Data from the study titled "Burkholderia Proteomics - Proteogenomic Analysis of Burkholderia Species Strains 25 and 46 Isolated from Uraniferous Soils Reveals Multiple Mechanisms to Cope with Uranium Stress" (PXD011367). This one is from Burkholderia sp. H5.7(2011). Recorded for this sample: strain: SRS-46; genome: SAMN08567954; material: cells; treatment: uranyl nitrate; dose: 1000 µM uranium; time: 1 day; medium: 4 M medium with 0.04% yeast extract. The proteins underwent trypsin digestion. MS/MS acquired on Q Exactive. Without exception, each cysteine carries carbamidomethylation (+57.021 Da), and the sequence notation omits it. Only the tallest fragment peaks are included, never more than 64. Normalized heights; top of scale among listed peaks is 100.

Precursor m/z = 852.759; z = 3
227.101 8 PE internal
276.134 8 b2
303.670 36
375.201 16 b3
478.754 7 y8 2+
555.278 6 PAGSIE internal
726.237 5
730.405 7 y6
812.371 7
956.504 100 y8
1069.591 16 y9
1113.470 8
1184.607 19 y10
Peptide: QFVPAGSIEEQWDIPELEEALR (probable, 90%)
Calculated mass: 2555.2544 Da
Matched intensity: 77%
Bonds covered: 6 of 21
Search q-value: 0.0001
From protein: Protein translocase subunit SecA (secA, A0A103QNP4)
Position in protein: 700-721
Neutral mass: 2555.255 Da